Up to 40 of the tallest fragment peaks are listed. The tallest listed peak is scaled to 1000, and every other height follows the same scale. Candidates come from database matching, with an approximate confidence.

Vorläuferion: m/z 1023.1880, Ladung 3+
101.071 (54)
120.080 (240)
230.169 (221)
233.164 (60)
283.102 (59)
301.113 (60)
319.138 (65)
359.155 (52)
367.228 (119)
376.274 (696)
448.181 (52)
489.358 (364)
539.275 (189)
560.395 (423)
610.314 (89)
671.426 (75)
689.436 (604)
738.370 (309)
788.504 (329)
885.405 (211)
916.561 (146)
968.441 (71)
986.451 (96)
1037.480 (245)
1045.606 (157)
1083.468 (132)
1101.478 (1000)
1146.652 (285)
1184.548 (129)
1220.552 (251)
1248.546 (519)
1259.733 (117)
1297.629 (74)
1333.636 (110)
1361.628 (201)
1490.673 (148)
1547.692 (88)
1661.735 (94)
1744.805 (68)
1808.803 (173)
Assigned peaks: 376.274 [y1] | 489.358 [y2] | 560.395 [y3] | 689.436 [y4] | 788.504 [y5] | 916.561 [y6] | 1045.606 [y7] | 1146.652 [y8] | 1259.733 [y9] | 367.228 [b1] | 539.275 [b3] | 610.314 [b4] | 738.370 [b5] | 885.405 [b6] | 986.451 [b7] | 1101.478 [b8] | 1248.546 [b9] | 1361.628 [b10] | 1490.673 [b11] | 1547.692 [b12] | 1661.735 [b13] | 1808.803 [b14] | 671.426 [y4-H2O] | 968.441 [b7-H2O] | 1037.480 [b8-CH4SO] | 1083.468 [b8-H2O] | 1184.548 [b9-CH4SO] | 1297.629 [b10-CH4SO] | 1744.805 [b14-CH4SO] | 1220.552 [a9] | 1333.636 [a10] | 283.102 [internal EGN-H2O] | 301.113 [internal EGN] | 319.138 [internal GNF] | 359.155 [internal TEQ] | 448.181 [internal AQM(ox)T] | 101.071 [immonium Q] | 120.080 [immonium F] | 230.169 [intact tag]
Peptide call: (tmt)-HGDAQM(ox)TDFIEGNFLTEQVEAIK(tmt)
Conf.: 99%
Formula: C129[13C]8H213N31[15N]2O44S | Theoretical neutral mass: 3066.5374 Da | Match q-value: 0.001 | Observed mass: 3066.542 Da | Order taken from the database: G2-D3

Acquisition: Organism: Nematostella vectensis. Conditions of this sample: material: decellularized mesoglea (extracellular matrix). The proteins underwent trypsin digestion. Acquisition was done on Q Exactive.